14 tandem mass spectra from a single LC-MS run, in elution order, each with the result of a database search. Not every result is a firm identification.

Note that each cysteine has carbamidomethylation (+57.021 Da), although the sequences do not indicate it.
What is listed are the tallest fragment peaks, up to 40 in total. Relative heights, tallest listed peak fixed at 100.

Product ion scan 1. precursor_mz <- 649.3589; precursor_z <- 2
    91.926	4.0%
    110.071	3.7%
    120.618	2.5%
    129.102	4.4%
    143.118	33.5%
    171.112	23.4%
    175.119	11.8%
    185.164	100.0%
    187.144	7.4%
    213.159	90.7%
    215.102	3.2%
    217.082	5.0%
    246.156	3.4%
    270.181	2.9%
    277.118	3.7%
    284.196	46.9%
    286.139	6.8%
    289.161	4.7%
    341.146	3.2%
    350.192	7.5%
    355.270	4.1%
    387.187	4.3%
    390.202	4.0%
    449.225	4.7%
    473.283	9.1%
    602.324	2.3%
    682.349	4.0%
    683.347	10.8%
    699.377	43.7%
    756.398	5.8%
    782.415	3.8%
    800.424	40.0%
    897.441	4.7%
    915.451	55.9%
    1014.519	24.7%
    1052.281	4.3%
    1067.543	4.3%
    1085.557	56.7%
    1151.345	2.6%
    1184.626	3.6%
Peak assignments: 175.12 [y1 +R]; 246.16 [y2 +A]; 473.28 [y4 +NL]; 602.32 [y5 +E]; 699.38 [y6 +P]; 350.19 [y6^2]; 800.42 [y7 +T]; 915.45 [y8 +D]; 1014.52 [y9 +V]; 1085.56 [y10 +A]; 1184.63 [y11 +V]; 213.16 [b2 +IV]; 284.20 [b3 +A]; 682.35 [y6-NH3]; 782.42 [y7-H2O]; 897.44 [y8-H2O]; 449.23 [y8-H2O^2]; 1067.54 [y10-H2O]; 185.16 [a2]; 143.12 [int(VA-CO)]; 171.11 [int(VA)]; 215.10 [int(VD)]; 217.08 [int(DT)]; 270.18 [int(VAV)]; 286.14 [int(AVD)]; 341.15 [int(PEN)]; 387.19 [int(AVDT)]
Best match: IVAVDTPENLAR (99%)
Calculated monoisotopic mass: 1296.7038 Da | Precursor error: -0.4 ppm | Order not shown by the fragments: N9-L10

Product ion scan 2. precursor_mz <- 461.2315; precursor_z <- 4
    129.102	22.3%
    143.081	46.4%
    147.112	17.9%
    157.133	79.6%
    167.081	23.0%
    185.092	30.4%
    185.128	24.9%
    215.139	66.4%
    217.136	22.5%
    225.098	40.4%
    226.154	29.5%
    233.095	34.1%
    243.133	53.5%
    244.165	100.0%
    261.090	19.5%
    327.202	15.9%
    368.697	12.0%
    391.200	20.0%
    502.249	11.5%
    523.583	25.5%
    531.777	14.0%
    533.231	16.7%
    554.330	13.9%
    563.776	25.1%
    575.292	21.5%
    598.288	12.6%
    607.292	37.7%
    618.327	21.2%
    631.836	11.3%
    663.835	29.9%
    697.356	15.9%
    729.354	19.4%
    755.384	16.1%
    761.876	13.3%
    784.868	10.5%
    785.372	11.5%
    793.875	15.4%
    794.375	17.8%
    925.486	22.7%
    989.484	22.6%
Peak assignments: 147.11 [y1 +K]; 244.17 [y2 +P]; 391.20 [y3 +M[+15.9949]]; 618.33 [y5 +NL]; 755.38 [y6 +H]; 989.48 [y8 +SF]; 563.78 [y9^2 +H]; 607.29 [y10^2 +S]; 663.84 [y11^2 +L]; 729.35 [y12^2 +M]; 793.88 [y13^2 +E]; 143.08 [b2 +AA]; 129.10 [y1-H2O]; 226.15 [y2-H2O]; 327.20 [y3-CH4SO]; 554.33 [y5-CH4SO]; 925.49 [y8-CH4SO]; 531.78 [y9-CH4SO^2]; 575.29 [y10-CH4SO^2]; 598.29 [y10-H2O^2]; 631.84 [y11-CH4SO^2]; 697.36 [y12-CH4SO^2]; 761.88 [y13-CH4SO^2]; 784.87 [y13-H2O^2]; 785.37 [y13-H2O^2 isotope]; 794.38 [y13^2 isotope]
Best match: AAIEMLSHSFHNLM[+15.9949]PK (99%)
Calculated monoisotopic mass: 1840.8964 Da | Precursor error: +0.3 ppm | Order not shown by the fragments: S9-F10, N12-L13

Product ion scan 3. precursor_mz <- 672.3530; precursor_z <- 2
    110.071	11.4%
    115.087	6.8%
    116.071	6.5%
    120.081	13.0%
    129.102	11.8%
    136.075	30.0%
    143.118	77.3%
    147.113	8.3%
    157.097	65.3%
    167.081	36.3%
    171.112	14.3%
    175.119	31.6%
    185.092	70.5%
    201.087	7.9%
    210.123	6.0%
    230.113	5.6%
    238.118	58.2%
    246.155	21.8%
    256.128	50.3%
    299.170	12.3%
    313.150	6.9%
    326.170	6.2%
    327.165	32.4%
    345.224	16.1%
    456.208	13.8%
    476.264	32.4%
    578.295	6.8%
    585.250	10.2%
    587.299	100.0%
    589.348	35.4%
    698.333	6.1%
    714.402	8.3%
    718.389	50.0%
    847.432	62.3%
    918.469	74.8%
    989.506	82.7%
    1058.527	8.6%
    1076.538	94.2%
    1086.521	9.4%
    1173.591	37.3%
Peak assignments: 175.12 [y1 +R]; 246.16 [y2 +A]; 345.22 [y3 +V]; 476.26 [y4 +M]; 589.35 [y5 +I]; 718.39 [y6 +E]; 847.43 [y7 +E]; 918.47 [y8 +A]; 989.51 [y9 +A]; 1076.54 [y10 +S]; 1173.59 [y11 +P]; 587.30 [y11^2]; 171.11 [b2 +GI]; 1058.53 [y10-H2O]; 578.30 [y11-H2O^2]; 143.12 [a2]; 157.10 [int(PS-CO)]; 167.08 [int(PS-H2O)]; 185.09 [int(PS)]; 201.09 [int(AE)]; 230.11 [int(SAA)]; 238.12 [int(PSA-H2O)]; 256.13 [int(PSA)]; 327.17 [int(PSAA)]; 456.21 [int(PSAAE)]; 585.25 [int(PSAAEE)]
Best match: GIPSAAEEIMVAR (99%)
Calculated monoisotopic mass: 1342.6915 Da | Precursor error: -0.0 ppm | Order not shown by the fragments: G1-I2

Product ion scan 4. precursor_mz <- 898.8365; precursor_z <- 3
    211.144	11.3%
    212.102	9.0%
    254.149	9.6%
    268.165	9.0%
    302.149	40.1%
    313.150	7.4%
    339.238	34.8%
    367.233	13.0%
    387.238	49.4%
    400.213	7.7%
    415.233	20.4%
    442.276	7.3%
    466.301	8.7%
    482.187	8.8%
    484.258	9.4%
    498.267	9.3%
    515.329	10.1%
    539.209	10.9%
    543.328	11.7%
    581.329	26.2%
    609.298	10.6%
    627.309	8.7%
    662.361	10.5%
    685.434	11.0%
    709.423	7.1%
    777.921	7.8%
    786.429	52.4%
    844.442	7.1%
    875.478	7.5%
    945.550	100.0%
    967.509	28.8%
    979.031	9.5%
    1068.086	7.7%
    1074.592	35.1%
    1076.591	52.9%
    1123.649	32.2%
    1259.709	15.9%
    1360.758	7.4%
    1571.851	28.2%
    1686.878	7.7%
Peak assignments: 515.33 [y4]; 685.43 [y6 +AV]; 945.55 [y8 +PY]; 1074.59 [y9 +E]; 1259.71 [y11 +GK]; 1360.76 [y12 +T]; 1571.85 [y14 +PN]; 786.43 [y14^2]; 1686.88 [y15 +D]; 1076.59 [y20^2]; 302.15 [b3 +FGP]; 415.23 [b4 +L]; 543.33 [b5 +K]; 1123.65 [b11]; 875.48 [b17^2]; 777.92 [y14-NH3^2]; 1068.09 [y20-NH3^2]; 387.24 [a4]; 211.14 [int(PL)]; 212.10 [int(PN)]; 254.15 [int(PVG)]; 268.17 [int(GPL)]; 313.15 [int(PNT)]; 339.24 [int(PLK)]; 367.23 [int(PVGL)]; 466.30 [int(PVGLV)]; 498.27 [int(PNTGK)]; 581.33 [int(PVGLVD)]; 627.31 [int(PNTGKE)]
Best match: FGPLKPVGLVDPNTGKEPYAVVQLR (90%)
Calculated monoisotopic mass: 2693.4905 Da | Precursor error: -1.0 ppm | Order not shown by the fragments: F1-P3, P6-V10, P12-N13, G15-K16, P18-Y19, A20-V21, V22-R25

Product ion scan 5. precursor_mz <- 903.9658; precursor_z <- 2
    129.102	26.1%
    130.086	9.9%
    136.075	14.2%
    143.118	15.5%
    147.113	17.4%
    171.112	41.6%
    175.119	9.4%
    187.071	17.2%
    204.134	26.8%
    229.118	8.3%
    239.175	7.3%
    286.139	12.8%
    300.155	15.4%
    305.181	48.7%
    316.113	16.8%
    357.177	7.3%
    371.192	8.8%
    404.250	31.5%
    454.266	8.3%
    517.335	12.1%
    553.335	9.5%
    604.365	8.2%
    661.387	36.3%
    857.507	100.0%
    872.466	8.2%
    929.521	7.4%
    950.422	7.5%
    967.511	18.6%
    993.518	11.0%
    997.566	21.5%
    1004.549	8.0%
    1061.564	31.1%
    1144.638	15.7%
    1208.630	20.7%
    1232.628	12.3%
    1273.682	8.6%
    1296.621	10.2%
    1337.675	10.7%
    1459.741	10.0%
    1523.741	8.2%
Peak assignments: 147.11 [y1 +K]; 204.13 [y2 +G]; 305.18 [y3 +T]; 404.25 [y4 +V]; 517.34 [y5 +I]; 604.37 [y6 +S]; 661.39 [y7 +G]; 857.51 [y9 +PV]; 1004.55 [y10 +M[+15.9949]]; 1061.56 [y11 +G]; 1208.63 [y12 +F]; 1337.68 [y13 +E]; 1523.74 [y15 +GE]; 171.11 [b2 +VA]; 950.42 [b9]; 129.10 [y1-H2O]; 130.09 [y1-NH3]; 997.57 [y11-CH4SO]; 1144.64 [y12-CH4SO]; 1273.68 [y13-CH4SO]; 1459.74 [y15-CH4SO]; 143.12 [a2]; 187.07 [int(GE)]; 300.16 [int(LGE)]; 316.11 [int(GEE)]; 371.19 [int(ALGE)]; 454.27 [int(PVGSI)]; 553.34 [int(PVGSIV)]
Best match: VALGEEFGM[+15.9949]PVGSIVTGK (99%)
Calculated monoisotopic mass: 1805.9233 Da | Precursor error: -3.5 ppm | Order not shown by the fragments: V1-A2, G4-E5, P10-V11

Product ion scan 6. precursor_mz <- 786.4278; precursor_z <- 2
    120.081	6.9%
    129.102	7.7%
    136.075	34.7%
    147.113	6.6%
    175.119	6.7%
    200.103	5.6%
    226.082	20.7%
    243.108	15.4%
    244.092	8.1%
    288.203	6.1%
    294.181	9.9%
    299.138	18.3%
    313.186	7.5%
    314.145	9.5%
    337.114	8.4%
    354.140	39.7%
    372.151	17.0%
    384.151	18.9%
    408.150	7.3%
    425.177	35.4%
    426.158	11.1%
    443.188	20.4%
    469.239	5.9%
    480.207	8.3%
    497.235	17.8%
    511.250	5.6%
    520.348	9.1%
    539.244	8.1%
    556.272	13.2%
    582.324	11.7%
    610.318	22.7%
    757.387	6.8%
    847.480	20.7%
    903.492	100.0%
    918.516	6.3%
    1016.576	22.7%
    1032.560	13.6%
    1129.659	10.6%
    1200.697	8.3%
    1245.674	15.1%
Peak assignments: 147.11 [y1 +K]; 294.18 [y2 +F]; 520.35 [y4 +LI]; 903.49 [y8]; 1016.58 [y9 +I]; 1129.66 [y10 +L]; 1200.70 [y11 +A]; 244.09 [b2 +EN]; 372.15 [b3 +Q]; 443.19 [b4 +A]; 556.27 [b5 +L]; 129.10 [y1-H2O]; 226.08 [b2-H2O]; 354.14 [b3-H2O]; 425.18 [b4-H2O]; 426.16 [b4-NH3]; 539.24 [b5-NH3]; 200.10 [int(QA)]; 243.11 [int(NQ)]; 313.19 [int(QAL)]; 314.15 [int(NQA)]; 384.15 [int(PNGD)]; 497.24 [int(PNGDL)]; 610.32 [int(PNGDLI)]; 120.08 [Imm-F]
Best match: ENQALIPNGDLIFK (99%)
Calculated monoisotopic mass: 1570.8355 Da | Precursor error: +3.5 ppm | Order not shown by the fragments: E1-N2, P7-D10
Apparently also in the isolation window: YYGGVNAPYIWIR [z=2] - 175.12 [y1]; 288.20 [y2]; 847.48 [y6]; 918.52 [y7]; 1032.56 [y8]; 1245.67 [y11]

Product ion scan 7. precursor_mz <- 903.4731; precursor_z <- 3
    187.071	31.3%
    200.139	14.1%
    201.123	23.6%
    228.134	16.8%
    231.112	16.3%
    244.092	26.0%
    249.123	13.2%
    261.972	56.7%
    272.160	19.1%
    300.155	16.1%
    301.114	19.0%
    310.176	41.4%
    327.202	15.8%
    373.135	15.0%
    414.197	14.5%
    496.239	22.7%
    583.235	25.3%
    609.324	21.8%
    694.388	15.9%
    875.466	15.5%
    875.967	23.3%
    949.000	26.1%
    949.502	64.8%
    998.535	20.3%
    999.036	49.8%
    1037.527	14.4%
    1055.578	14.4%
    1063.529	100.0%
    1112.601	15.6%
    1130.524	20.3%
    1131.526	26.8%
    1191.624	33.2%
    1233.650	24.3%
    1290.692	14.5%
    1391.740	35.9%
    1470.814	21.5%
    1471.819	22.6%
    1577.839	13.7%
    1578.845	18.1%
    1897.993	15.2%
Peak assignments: 310.18 [y2 +YK]; 496.24 [y4 +GE]; 609.32 [y5 +L]; 1063.53 [y9]; 1191.62 [y10 +K]; 1290.69 [y11 +V]; 1391.74 [y12 +T]; 1577.84 [y14 +SV]; 875.47 [y16^2 +TA]; 949.00 [y17^2 +F]; 998.54 [y18^2 +V]; 300.16 [b3 +IGE]; 583.24 [b6-NH3]; 272.16 [a3]; 244.09 [int(GEG)]; 301.11 [int(GEN)]; 327.20 [int(NLV)]; 373.14 [int(GEGE)]; 414.20 [int(GENL)]; 875.97 [y16^2 isotope]; 1578.85 [y14 isotope]
Best match: IGEGENLVFTASVTVKPEVELGEYK (99%)
Calculated monoisotopic mass: 2707.3956 Da | Precursor error: +0.7 ppm | Order not shown by the fragments: I1-E3, G4-L7, T10-A11, S12-V13, P17-E20, G22-E23, Y24-K25

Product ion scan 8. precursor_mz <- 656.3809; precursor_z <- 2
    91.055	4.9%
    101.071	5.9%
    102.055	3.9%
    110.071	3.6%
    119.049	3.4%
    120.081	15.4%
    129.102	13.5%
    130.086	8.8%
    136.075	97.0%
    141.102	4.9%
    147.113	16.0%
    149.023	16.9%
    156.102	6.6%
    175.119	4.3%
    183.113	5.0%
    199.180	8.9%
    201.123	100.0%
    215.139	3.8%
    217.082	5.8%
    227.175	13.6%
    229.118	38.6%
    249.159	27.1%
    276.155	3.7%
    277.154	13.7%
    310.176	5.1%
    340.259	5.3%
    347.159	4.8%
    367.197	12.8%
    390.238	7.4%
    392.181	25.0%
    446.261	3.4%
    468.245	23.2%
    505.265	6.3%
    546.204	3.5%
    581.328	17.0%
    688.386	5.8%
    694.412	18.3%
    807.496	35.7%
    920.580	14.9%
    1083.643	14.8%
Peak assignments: 147.11 [y1 +K]; 310.18 [y2 +Y]; 367.20 [y3 +G]; 468.25 [y4 +T]; 581.33 [y5 +L]; 694.41 [y6 +L]; 807.50 [y7 +L]; 920.58 [y8 +I]; 1083.64 [y9 +Y]; 229.12 [b2 +DI]; 392.18 [b3 +Y]; 505.27 [b4 +I]; 129.10 [y1-H2O]; 130.09 [y1-NH3]; 201.12 [a2]; 199.18 [int(IL-CO)]; 215.14 [int(LT)]; 227.18 [int(IL)]; 249.16 [int(IY-CO)]; 277.15 [int(IY)]; 340.26 [int(ILL)]; 390.24 [int(IYI)]; 136.08 [Imm-Y]
Best match: DIYILLLTGYK (99%)
Calculated monoisotopic mass: 1310.7486 Da | Precursor error: -1.0 ppm | Order not shown by the fragments: D1-I2

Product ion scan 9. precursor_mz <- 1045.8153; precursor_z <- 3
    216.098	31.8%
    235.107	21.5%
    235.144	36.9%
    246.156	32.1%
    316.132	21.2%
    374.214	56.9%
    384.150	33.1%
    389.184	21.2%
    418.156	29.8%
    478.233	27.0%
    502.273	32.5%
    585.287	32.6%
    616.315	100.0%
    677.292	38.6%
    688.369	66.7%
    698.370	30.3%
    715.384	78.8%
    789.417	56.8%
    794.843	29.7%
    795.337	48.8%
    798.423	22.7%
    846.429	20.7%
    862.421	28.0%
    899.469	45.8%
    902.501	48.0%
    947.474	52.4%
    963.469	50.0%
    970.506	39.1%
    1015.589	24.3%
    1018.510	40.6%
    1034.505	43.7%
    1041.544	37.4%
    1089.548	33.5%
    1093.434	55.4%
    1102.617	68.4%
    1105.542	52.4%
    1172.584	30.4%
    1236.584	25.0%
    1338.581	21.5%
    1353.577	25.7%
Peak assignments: 246.16 [y2 +AR]; 374.21 [y4 +GA]; 502.27 [y5 +Q]; 616.32 [y6 +N]; 715.38 [y7 +V]; 862.42 [y8 +M[+15.9949]]; 963.47 [y9 +T]; 1034.51 [y10 +A]; 1105.54 [y11 +A]; 1236.58 [y12 +M]; 1353.58 [b12]; 798.42 [y8-CH4SO]; 899.47 [y9-CH4SO]; 970.51 [y10-CH4SO]; 1041.54 [y11-CH4SO]; 1172.58 [y12-CH4SO]; 235.14 [a2]
Best match: VYGTDDLAM[+15.9949]WNAYAAAGLMAATM[+15.9949]VNQGAAR (70%); or VYGTDDLAM[+15.9949]WNAYAAAGLM[+15.9949]AATMVNQGAAR (20%)

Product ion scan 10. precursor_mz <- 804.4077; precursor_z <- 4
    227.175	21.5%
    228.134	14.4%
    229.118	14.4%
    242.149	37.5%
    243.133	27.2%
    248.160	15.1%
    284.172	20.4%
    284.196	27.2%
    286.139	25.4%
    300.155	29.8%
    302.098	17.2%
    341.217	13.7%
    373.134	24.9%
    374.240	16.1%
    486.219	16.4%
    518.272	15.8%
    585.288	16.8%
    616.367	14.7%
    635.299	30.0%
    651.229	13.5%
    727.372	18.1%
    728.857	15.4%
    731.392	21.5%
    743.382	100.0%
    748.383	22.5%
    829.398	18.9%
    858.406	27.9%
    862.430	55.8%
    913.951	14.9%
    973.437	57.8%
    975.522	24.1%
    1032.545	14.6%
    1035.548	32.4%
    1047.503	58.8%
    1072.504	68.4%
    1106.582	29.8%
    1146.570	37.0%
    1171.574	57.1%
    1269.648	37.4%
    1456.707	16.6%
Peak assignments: 284.17 [y2 +HK]; 518.27 [y4 +SF]; 743.38 [y6 +PQ]; 858.41 [y7 +D]; 973.44 [y8 +D]; 1072.50 [y9 +V]; 1171.57 [y10 +V]; 1456.71 [y13 +GDI]; 728.86 [y13^2]; 913.95 [y17^2]; 284.20 [b3 +LGI]; 1047.50 [b10]; 1146.57 [b11 +V]; 227.18 [int(II)]; 229.12 [int(EV)]; 242.15 [int(GLA)]; 243.13 [int(LE)]; 286.14 [int(GDI)]; 300.16 [int(AEV)]; 302.10 [int(EGD)]; 373.13 [int(AEGD)]
Best match: LGIISDM[+15.9949]TAEVLEGLAEGDIVVDDPQSFHK (90%)
Calculated monoisotopic mass: 3213.5751 Da | Precursor error: +8.3 ppm | Order not shown by the fragments: L1-I3, I4-E10, L12-E13, G14-E17, G18-I20, P25-Q26, S27-F28, H29-K30

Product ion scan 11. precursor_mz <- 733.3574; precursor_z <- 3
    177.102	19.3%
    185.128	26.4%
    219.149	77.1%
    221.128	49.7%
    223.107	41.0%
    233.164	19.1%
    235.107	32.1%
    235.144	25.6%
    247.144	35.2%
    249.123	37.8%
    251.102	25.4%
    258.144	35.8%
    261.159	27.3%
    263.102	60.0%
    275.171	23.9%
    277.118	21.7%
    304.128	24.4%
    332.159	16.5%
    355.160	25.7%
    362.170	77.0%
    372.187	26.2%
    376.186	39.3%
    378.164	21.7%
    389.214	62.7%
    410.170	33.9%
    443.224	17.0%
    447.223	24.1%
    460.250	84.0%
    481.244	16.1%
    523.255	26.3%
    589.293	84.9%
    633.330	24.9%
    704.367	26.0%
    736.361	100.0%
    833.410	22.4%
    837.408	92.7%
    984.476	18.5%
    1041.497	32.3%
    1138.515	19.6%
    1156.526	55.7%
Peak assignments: 275.17 [y2 +QK]; 389.21 [y3 +N]; 460.25 [y4 +A]; 589.29 [y5 +E]; 736.36 [y6 +F]; 837.41 [y7 +T]; 984.48 [y8 +F]; 1041.50 [y9 +G]; 1156.53 [y10 +D]; 247.14 [b2 +VF]; 362.17 [b3 +D]; 258.14 [y2-NH3]; 372.19 [y3-NH3]; 443.22 [y4-NH3]; 1138.52 [y10-H2O]; 219.15 [a2]; 185.13 [int(LA)]; 221.13 [int(FT-CO)]; 223.11 [int(SY-CO)]; 233.16 [int(FL-CO)]; 235.11 [int(FD-CO)]; 249.12 [int(FT)]; 251.10 [int(SY)]; 261.16 [int(FL)]; 263.10 [int(FD)]; 277.12 [int(FE)]; 376.19 [int(DFL)]; 378.16 [int(YVD)]; 410.17 [int(FDF)]; 447.22 [int(DFLA)]; 523.26 [int(FDFL)]
Best match: VFDFLASYVDGFTFEANQK (90%)
Calculated monoisotopic mass: 2197.0368 Da | Precursor error: +6.2 ppm | Order not shown by the fragments: V1-F2, F4-V9, Q18-K19

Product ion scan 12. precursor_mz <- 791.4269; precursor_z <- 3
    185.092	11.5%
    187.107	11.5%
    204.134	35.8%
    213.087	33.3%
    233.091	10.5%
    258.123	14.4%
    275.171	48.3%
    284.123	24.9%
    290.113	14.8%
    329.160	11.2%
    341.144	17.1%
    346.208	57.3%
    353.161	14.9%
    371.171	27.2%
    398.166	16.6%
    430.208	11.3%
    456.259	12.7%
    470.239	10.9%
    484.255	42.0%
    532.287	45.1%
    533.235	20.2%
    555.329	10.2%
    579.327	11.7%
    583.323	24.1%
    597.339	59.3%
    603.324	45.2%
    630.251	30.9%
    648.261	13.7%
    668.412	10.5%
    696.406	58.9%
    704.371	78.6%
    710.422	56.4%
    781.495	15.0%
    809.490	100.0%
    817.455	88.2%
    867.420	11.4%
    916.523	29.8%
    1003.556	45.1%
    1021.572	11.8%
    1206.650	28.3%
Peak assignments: 204.13 [y2 +GK]; 275.17 [y3 +A]; 346.21 [y4 +A]; 532.29 [y5 +W]; 603.32 [y6 +A]; 704.37 [y7 +T]; 817.46 [y8 +L]; 916.52 [y9 +V]; 1003.56 [y10 +S]; 470.24 [b4]; 583.32 [b5 +I]; 696.41 [b6 +L]; 809.49 [b7 +I]; 1021.57 [b9 +PD]; 1206.65 [b12 +AGG]; 187.11 [y2-NH3]; 555.33 [a5]; 668.41 [a6]; 781.50 [a7]; 185.09 [int(PS)]; 213.09 [int(PD)]; 258.12 [int(AW)]; 284.12 [int(PDA)]; 329.16 [int(AWA)]; 341.14 [int(PDAG)]; 353.16 [int(PSW-H2O)]; 371.17 [int(PSW)]; 398.17 [int(PDAGG)]; 430.21 [int(TAWA)]; 484.26 [int(PSWI)]; 597.34 [int(PSWIL)]; 710.42 [int(PSWILI)]
Best match: VPSWILIPDAGGYSVLTAWAAGK (99%)
Calculated monoisotopic mass: 2371.2576 Da | Precursor error: +0.5 ppm | Order not shown by the fragments: V1-W4, P8-D9, A10-G12, G22-K23

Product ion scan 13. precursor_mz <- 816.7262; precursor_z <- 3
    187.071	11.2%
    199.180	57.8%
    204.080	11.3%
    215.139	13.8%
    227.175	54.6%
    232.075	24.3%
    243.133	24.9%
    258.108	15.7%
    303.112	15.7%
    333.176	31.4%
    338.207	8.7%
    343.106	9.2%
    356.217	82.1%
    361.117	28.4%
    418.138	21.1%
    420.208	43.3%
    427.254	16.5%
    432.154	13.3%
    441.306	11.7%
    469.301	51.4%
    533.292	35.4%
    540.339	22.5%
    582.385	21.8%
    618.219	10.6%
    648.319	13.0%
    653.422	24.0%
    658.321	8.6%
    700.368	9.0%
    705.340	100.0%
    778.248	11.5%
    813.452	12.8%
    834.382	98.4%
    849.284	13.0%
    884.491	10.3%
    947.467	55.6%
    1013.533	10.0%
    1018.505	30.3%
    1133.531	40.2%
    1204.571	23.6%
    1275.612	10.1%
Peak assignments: 333.18 [y3 +GEK]; 420.21 [y4 +S]; 533.29 [y5 +L]; 648.32 [y6 +D]; 705.34 [y7 +G]; 834.38 [y8 +E]; 947.47 [y9 +L]; 1018.51 [y10 +A]; 1133.53 [y11 +D]; 1204.57 [y12 +A]; 1275.61 [y13 +A]; 227.18 [b2 +LI]; 356.22 [b3 +E]; 469.30 [b4 +L]; 582.39 [b5 +L]; 653.42 [b6 +A]; 813.45 [b7 +C]; 884.49 [b8 +A]; 1013.53 [b9 +E]; 338.21 [b3-H2O]; 199.18 [a2]; 441.31 [a4]; 187.07 [int(AD)]; 204.08 [int(AC-CO)]; 215.14 [int(IE-CO)]; 232.08 [int(AC)]; 243.13 [int(IE)]; 258.11 [int(AAD)]; 303.11 [int(ACA)]; 343.11 [int(CAE-H2O)]; 361.12 [int(CAE)]; 418.14 [int(CAAD)]; 427.25 [int(ELLA)]; 432.15 [int(ACAE)]
Best match: LIELLACAECAADALEGDLSGEK (50%); or LIEILACAECAADALEGDLSGEK (50%)

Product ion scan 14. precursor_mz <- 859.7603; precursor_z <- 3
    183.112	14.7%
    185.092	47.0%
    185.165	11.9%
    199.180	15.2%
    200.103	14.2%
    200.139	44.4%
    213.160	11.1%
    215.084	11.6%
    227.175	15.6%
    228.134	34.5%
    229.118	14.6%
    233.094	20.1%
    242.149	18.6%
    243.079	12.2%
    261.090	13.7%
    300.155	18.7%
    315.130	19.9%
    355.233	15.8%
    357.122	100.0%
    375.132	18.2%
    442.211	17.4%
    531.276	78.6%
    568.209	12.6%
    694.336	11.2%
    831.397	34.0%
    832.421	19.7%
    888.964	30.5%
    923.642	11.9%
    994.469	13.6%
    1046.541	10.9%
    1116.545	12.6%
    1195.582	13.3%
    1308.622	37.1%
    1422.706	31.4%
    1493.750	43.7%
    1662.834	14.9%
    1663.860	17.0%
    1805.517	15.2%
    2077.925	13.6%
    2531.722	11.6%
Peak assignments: 531.28 [y5]; 694.34 [y6 +Y]; 831.40 [y7 +H]; 994.47 [y8 +Y]; 1308.62 [y11 +NLS]; 1662.83 [y15]; 261.09 [b2 +EM]; 375.13 [b3 +N]; 243.08 [b2-H2O]; 357.12 [b3-H2O]; 233.09 [a2]; 242.15 [int(GIA)]; 300.16 [int(IDA)]; 315.13 [int(DAQ)]; 355.23 [int(IGIA)]
Best match: EMNIDAQIGIALNLSYHYPASEK (90%)
Calculated monoisotopic mass: 2576.2581 Da | Precursor error: +0.4 ppm | Order not shown by the fragments: E1-M2, I4-I8, G9-L12, N13-S15, P19-K23

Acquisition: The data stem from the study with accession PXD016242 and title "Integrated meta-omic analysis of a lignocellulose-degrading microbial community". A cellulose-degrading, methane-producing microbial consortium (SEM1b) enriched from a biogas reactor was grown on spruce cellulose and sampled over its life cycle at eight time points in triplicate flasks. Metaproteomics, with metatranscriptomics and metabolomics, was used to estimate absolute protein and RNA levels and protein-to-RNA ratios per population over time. Sample details: organism: SEM1b microbial consortium (Ruminiclostridium thermocellum, Coprothermobacter proteolyticus, Methanothermobacter thermautotrophicus and others); material: cells from culture; medium: spruce cellulose medium; time: 18 h. Digestion of the proteins employed trypsin. Spectra were acquired by HCD fragmentation; the instrument was Q Exactive.